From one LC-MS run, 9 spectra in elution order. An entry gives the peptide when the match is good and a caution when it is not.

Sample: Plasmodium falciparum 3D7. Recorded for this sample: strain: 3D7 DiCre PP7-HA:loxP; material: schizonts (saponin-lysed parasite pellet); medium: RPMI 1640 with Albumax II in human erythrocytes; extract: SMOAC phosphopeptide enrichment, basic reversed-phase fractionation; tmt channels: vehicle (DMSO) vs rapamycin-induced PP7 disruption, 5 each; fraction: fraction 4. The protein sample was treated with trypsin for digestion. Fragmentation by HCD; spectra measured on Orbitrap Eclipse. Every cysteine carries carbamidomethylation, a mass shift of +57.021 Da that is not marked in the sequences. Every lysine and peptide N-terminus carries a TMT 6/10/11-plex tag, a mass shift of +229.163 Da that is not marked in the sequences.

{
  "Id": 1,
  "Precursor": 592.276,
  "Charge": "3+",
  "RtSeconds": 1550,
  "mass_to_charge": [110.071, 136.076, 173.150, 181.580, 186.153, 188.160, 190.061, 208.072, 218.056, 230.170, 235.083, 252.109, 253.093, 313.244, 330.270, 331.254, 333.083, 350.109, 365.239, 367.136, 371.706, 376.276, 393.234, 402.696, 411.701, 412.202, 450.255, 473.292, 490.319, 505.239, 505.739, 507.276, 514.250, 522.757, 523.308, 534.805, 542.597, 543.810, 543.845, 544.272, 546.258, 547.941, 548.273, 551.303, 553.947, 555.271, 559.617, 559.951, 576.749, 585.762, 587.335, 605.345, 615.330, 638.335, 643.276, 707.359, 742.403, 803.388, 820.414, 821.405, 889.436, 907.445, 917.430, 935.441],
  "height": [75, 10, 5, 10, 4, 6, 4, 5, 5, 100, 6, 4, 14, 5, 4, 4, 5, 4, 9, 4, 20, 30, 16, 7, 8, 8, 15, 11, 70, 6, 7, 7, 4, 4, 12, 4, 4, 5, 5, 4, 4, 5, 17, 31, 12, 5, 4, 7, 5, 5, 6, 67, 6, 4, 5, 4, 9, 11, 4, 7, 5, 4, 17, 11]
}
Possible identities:
#1 YGTSS[+79.9663]NNHDNK (probable)
#2 YGTS[+79.9663]SNNHDNK (outside chance)
The fragments leave the site open.
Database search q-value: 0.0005 | Order not fixed by the main ion series: S5-N7
Fragment annotation (first sequence): 110.071: imm H, 136.076: imm Y, 230.170: cleaved tag, 252.109: internal NH, 253.093: internal HD, 365.239: a1, 367.136: internal NHD, 371.706: y4(2+), 376.276: y1, 393.234: b1, 450.255: b2, 473.292: y2-NH3, 490.319: y2, 523.308: a3, 551.303: b3, 559.617: precursor-H3PO4(3+), 559.951: precursor-H3PO4(3+)+i, 587.335: y3-H2O, 605.345: y3, 638.335: b4, 707.359: b5-H3PO4, 742.403: y4, 821.405: b6-H3PO4, 935.441: b7-H3PO4

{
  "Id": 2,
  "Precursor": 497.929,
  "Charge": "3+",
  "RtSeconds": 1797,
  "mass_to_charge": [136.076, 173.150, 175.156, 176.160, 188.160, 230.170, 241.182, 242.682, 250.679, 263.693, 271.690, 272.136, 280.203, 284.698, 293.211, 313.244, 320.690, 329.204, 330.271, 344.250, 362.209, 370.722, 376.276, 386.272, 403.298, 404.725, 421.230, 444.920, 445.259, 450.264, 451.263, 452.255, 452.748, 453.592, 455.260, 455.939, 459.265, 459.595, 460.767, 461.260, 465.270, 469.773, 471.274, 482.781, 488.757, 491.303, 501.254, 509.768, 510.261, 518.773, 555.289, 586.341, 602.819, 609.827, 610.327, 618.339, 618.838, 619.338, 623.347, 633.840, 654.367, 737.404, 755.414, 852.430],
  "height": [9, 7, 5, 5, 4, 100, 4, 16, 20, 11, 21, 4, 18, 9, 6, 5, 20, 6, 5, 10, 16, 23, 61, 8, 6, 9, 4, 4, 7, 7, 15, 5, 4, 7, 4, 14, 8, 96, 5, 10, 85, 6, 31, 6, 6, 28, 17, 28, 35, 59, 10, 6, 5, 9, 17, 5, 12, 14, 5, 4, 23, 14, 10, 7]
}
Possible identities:
#1 RRDT[+79.9663]YDK (secure)
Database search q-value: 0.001 | Order not fixed by the main ion series: none
Fragment annotation: 136.076: imm Y, 230.170: cleaved tag, 271.690: b2(2+), 320.690: b3-NH3(2+), 329.204: b3(2+), 370.722: b4-H3PO4(2+), 376.276: y1, 386.272: b1, 452.255: b5-H3PO4(2+), 465.270: precursor-H3PO4(3+), 491.303: y2, 509.768: b6-H3PO4(2+), 654.367: y3, 737.404: y4-H3PO4, 852.430: y5-H3PO4

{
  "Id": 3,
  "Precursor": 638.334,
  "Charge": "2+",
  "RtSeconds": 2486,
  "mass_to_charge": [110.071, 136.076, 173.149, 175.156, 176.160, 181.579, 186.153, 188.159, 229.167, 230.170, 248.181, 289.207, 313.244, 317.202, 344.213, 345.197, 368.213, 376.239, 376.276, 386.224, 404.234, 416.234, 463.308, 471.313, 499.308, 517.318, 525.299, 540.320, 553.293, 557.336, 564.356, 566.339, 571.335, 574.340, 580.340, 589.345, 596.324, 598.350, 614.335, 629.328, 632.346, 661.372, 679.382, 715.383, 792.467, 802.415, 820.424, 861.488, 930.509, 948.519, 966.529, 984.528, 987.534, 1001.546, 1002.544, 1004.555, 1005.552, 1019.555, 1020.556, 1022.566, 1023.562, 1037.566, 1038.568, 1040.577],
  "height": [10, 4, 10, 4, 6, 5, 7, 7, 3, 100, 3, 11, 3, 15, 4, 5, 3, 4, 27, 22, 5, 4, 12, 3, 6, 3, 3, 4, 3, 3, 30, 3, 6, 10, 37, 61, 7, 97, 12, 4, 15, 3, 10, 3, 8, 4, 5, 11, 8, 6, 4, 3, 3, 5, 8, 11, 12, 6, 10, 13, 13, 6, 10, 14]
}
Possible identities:
#1 SS[+79.9663]LDTSK (secure)
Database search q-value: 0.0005 | Order not fixed by the main ion series: none
Fragment annotation: 230.170: cleaved tag, 289.207: a1, 317.202: b1, 376.276: y1, 386.224: b2-H3PO4, 463.308: y2, 499.308: b3-H3PO4, 564.356: y3, 589.345: precursor-H3PO4(2+), 614.335: b4-H3PO4, 629.328: precursor-H2O(2+), 661.372: y4-H2O, 679.382: y4, 715.383: b5-H3PO4, 792.467: y5, 802.415: b6-H3PO4, 861.488: y6-H3PO4

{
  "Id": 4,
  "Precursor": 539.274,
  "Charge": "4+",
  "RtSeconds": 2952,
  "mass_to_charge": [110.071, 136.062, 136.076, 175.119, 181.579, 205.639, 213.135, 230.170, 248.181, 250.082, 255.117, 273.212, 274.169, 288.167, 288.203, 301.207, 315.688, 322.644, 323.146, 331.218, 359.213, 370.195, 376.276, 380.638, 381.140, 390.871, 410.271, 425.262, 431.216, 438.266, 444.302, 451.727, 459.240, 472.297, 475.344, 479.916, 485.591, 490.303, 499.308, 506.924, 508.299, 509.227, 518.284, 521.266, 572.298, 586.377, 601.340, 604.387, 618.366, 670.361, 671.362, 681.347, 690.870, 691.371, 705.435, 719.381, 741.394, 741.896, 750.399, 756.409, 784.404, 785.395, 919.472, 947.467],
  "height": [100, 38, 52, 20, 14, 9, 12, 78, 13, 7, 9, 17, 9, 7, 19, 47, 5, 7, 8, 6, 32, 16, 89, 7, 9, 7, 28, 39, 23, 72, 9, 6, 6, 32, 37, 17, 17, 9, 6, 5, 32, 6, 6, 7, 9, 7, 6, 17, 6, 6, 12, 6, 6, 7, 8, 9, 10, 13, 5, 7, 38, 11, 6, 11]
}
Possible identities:
#1 AHHTGERTS[+79.9663]YTEVK (uncertain)
#2 AHHTGERT[+79.9663]SYTEVK (outside chance)
#3 AHHT[+79.9663]GERTSYTEVK (outside chance)
#4 AHHTGERTSYT[+79.9663]EVK (outside chance)
The fragments leave the site open.
Fragment annotation (first sequence): 110.071: imm H, 136.076: imm Y, 230.170: cleaved tag, 273.212: a1, 288.167: b3(2+), 301.207: b1, 376.276: y1, 410.271: a2, 438.266: b2, 475.344: y2, 586.377: y3-H2O, 604.387: y3, 690.870: y10-H3PO4(2+), 691.371: y10-H3PO4(2+)+i, 705.435: y4, 741.394: y11-H3PO4(2+), 741.896: y11-H3PO4(2+)+i

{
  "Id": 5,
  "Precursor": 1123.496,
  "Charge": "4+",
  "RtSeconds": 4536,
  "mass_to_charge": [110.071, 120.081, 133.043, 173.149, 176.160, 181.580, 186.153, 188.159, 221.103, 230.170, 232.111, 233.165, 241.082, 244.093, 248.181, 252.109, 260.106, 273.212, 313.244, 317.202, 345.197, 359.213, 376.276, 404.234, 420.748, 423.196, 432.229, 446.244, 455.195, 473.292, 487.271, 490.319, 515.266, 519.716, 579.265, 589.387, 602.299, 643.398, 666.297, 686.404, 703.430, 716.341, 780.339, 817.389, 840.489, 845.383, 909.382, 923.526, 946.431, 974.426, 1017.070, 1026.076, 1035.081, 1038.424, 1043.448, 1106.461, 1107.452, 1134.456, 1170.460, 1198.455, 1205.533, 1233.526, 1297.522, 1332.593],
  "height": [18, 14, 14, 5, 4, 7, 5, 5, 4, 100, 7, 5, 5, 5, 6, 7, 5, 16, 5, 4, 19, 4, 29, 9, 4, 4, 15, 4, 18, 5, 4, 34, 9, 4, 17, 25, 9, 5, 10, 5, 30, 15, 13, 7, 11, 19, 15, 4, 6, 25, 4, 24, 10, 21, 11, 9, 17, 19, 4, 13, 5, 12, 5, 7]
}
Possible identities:
#1 DSM[+15.9949]SNEECVVFINNS[+79.9663]DDEKYEDTNNM[+15.9949]HNVNK (uncertain)
#2 DSM[+15.9949]SNEECVVFINNSDDEKYEDT[+79.9663]NNM[+15.9949]HNVNK (outside chance)
#3 DSM[+15.9949]SNEECVVFINNSDDEKY[+79.9663]EDTNNM[+15.9949]HNVNK (outside chance)
The fragments leave the site open.
Fragment annotation (first sequence): 110.071: imm H, 120.081: imm F, 133.043: imm C(cam), 230.170: cleaved tag, 232.111: internal CV-CO, 244.093: internal NE, 252.109: internal HN, 260.106: internal CV, 317.202: a1, 345.197: b1, 376.276: y1, 404.234: a2, 420.748: y5(2+), 432.229: b2, 473.292: y2-NH3, 490.319: y2, 515.266: b3-CH4SO, 579.265: b3, 589.387: y3, 602.299: b4-CH4SO, 666.297: b4, 686.404: y4-NH3, 703.430: y4, 716.341: y10(2+), 780.339: b5, 840.489: y5, 845.383: b6-CH4SO, 909.382: b6, 923.526: y6-CH4SO, 974.426: b7-CH4SO, 1038.424: b7, 1134.456: b8-CH4SO, 1170.460: a8, 1198.455: b8, 1233.526: b9-CH4SO, 1297.522: b9, 1332.593: b10-CH4SO

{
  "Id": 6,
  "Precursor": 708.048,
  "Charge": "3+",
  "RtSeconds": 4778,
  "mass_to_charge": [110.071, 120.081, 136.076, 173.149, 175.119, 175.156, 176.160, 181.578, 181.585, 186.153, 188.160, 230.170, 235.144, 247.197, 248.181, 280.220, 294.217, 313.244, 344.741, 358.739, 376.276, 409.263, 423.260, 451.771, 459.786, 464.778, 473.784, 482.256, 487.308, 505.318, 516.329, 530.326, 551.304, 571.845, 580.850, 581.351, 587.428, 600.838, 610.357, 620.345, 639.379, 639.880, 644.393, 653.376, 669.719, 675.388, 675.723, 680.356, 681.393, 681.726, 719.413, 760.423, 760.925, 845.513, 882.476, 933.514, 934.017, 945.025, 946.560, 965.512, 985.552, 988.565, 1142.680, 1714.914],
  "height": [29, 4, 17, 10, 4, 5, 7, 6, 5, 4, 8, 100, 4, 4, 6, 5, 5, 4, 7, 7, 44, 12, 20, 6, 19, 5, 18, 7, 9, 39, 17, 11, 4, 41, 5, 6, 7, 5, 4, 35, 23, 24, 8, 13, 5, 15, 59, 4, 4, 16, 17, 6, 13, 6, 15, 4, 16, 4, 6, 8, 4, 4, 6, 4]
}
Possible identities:
#1 KEETLT[+79.9663]YVDEK (secure)
Order not fixed by the main ion series: none
Fragment annotation: 136.076: imm Y, 230.170: cleaved tag, 294.217: b1(2+), 358.739: b2(2+), 376.276: y1, 423.260: b3(2+), 464.778: b4-H2O(2+), 473.784: b4(2+), 487.308: y2-H2O, 505.318: y2, 530.326: b5(2+), 571.845: b6-H3PO4(2+), 587.428: b1, 620.345: y3, 653.376: b7-H3PO4(2+), 675.388: precursor-H3PO4(3+), 719.413: y4, 760.423: b9-H3PO4(2+), 845.513: b3, 882.476: y5, 946.560: b4, 965.512: y6-H3PO4, 1142.680: b6-H3PO4

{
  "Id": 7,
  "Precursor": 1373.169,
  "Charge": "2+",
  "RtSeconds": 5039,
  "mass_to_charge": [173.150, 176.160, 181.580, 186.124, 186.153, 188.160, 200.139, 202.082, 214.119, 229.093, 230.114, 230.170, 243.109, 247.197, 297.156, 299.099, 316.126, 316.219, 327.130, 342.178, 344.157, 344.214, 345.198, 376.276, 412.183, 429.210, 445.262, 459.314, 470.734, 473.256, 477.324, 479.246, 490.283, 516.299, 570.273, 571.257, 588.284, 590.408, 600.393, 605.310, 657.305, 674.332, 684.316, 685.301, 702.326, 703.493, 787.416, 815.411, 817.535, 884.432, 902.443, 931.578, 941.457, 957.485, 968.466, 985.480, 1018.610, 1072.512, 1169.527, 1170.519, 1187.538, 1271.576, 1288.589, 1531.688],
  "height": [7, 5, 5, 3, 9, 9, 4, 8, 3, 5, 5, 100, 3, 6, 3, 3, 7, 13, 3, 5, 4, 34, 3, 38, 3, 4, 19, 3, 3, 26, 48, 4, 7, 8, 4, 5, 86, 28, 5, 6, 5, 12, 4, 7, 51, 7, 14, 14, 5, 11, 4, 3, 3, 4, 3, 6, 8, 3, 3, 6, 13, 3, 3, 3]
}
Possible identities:
#1 NEDNIST[+79.9663]SDTQNVSNNIITK (uncertain)
#2 NEDNISTS[+79.9663]DTQNVSNNIITK (uncertain)
#3 NEDNIS[+79.9663]TSDTQNVSNNIITK (outside chance)
#4 NEDNISTSDT[+79.9663]QNVSNNIITK (outside chance)
The fragments leave the site open.
Fragment annotation (first sequence): 186.124: internal NV-CO, 202.082: internal SN, 214.119: internal NV, 229.093: internal NN, 230.114: internal TQ, 230.170: cleaved tag, 243.109: internal QN, 316.126: internal SNN, 316.219: a1, 342.178: internal QNV, 344.157: internal TQN, 344.214: b1, 376.276: y1, 429.210: internal QNVS, 445.262: a2, 459.314: y2-H2O, 473.256: b2, 477.324: y2, 570.273: b3-H2O, 571.257: b3-NH3, 588.284: b3, 590.408: y3, 674.332: a4, 684.316: b4-H2O, 685.301: b4-NH3, 702.326: b4, 703.493: y4, 787.416: a5, 815.411: b5, 817.535: y5, 884.432: b6-H2O, 902.443: b6, 931.578: y6, 985.480: b7-H3PO4, 1018.610: y7, 1072.512: b8-H3PO4, 1187.538: b9-H3PO4, 1288.589: b10-H3PO4

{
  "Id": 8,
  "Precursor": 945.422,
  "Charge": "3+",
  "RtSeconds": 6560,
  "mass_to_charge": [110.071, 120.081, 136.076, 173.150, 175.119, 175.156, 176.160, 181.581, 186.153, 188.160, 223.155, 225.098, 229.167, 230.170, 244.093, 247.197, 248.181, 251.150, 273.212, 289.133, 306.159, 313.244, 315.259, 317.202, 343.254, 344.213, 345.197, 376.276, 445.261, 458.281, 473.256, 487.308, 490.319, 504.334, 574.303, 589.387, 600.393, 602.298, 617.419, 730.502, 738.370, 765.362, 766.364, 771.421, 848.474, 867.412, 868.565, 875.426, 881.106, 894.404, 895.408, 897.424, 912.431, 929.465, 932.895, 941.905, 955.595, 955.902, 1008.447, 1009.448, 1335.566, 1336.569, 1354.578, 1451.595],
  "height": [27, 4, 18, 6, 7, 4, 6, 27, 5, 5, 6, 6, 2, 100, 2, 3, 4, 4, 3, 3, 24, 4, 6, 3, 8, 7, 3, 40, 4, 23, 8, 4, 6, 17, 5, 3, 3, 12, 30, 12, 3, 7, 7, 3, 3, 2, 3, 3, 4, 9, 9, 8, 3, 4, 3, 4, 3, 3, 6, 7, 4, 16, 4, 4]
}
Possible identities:
#1 NEEYENYS[+79.9663]NNS[+79.9663]FSHILQK (outside chance)
#2 NEEYENYS[+79.9663]NNSFS[+79.9663]HILQK (outside chance)
#3 NEEYENYSNNS[+79.9663]FS[+79.9663]HILQK (outside chance)
#4 NEEYENY[+79.9663]SNNSFS[+79.9663]HILQK (outside chance)
The fragments leave the site open.
Fragment annotation (first sequence): 110.071: imm H, 120.081: imm F, 136.076: imm Y, 230.170: cleaved tag, 344.213: b1, 376.276: y1, 445.261: a2, 473.256: b2, 487.308: y2-NH3, 504.334: y2, 574.303: a3, 600.393: y3-NH3, 602.298: b3, 617.419: y3, 730.502: y4, 765.362: b4, 894.404: b5, 895.408: b5+i, 1008.447: b6, 1009.448: b6+i, 1354.578: b9-H3PO4

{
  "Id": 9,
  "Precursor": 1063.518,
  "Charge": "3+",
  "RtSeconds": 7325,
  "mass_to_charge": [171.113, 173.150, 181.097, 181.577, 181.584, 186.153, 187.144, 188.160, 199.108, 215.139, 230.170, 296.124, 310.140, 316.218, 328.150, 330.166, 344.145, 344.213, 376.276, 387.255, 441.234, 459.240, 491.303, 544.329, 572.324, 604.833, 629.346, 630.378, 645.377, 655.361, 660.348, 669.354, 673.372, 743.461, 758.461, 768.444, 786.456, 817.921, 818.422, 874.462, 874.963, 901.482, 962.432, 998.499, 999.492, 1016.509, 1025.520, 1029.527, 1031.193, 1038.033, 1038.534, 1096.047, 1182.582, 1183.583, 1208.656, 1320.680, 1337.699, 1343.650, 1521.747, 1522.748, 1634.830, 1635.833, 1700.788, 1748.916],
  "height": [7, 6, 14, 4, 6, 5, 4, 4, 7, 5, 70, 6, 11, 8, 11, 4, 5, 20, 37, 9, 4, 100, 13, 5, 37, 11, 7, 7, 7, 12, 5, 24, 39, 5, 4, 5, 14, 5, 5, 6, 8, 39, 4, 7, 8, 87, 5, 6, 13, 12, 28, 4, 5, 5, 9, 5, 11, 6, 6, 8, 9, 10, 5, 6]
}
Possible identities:
#1 NDLTLDDPTELIS[+79.9663]DEGNNYLRDK (secure)
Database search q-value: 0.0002 | Order not fixed by the main ion series: P8-E10, L11-D14, G16-R21
Fragment annotation: 171.113: internal PT-CO, 181.097: internal PT-H2O, 187.144: internal LT-CO, 199.108: internal PT, 215.139: internal LT, 230.170: cleaved tag, 310.140: internal PTE-H2O, 316.218: a1, 328.150: internal PTE, 330.166: internal DLT, 344.145: internal LDD, 344.213: b1, 376.276: y1, 441.234: b2-H2O, 459.240: b2, 491.303: y2, 544.329: a3, 572.324: b3, 604.833: y8(2+), 630.378: y3-NH3, 645.377: a4, 655.361: b4-H2O, 660.348: y9-H2O(2+), 669.354: y9(2+), 673.372: b4, 743.461: y4-NH3, 758.461: a5, 768.444: b5-H2O, 786.456: b5, 817.921: y12-H3PO4(2+), 818.422: y12-H3PO4(2+)+i, 874.462: y13-H3PO4(2+), 874.963: y13-H3PO4(2+)+i, 901.482: b6, 998.499: b7-H2O, 999.492: b7-NH3, 1016.509: b7, 1038.033: y16-H3PO4(2+), 1038.534: y16-H3PO4(2+)+i, 1208.656: y8, 1320.680: y9-NH3, 1337.699: y9, 1343.650: b10, 1521.747: y11-H3PO4, 1522.748: y11-H3PO4+i, 1634.830: y12-H3PO4, 1635.833: y12-H3PO4+i